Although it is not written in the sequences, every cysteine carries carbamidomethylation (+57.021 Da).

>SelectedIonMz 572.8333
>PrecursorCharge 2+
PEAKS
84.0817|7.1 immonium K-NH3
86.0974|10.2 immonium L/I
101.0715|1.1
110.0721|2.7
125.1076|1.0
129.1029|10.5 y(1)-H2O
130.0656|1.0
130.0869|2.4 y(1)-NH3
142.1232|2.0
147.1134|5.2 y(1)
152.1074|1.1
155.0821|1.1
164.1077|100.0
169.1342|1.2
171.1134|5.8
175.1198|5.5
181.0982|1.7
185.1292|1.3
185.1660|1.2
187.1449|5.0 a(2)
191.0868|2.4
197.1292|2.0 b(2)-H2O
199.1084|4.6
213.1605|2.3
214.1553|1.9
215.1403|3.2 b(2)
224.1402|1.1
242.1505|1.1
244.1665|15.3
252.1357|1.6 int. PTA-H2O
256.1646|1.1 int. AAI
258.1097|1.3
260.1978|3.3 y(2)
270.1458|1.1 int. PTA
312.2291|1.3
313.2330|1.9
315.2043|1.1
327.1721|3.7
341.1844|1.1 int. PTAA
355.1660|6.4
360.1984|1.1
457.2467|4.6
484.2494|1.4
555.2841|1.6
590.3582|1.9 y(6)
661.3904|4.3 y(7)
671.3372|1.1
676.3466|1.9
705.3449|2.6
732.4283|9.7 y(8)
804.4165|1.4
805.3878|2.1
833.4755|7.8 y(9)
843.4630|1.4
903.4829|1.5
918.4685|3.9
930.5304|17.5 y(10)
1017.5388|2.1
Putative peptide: LTPTAATSAAIK
Est. probability: 0.99
Molecular formula: C50H89N13O17; Calculated monoisotopic mass: 1143.6499 Da; Intensity explained: 32%; Bonds covered: 7 of 11; Protein: Neutral metalloproteinase (SRIMR7_42470, A0ABY3ZET9); Species: Streptomyces rimosus; Order not shown by the fragments: L1-T2, T7-A10

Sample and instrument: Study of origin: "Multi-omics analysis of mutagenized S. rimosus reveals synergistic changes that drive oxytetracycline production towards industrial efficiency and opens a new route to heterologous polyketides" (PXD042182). Sample species: Streptomyces rimosus subsp. rimosus. The sample: material: cells. Proteins were cut into peptides with trypsin. The instrument in this experiment was Q Exactive HF. The peak lists were processed by MaxQuant, which moves fragments of known charge to their 1+ m/z.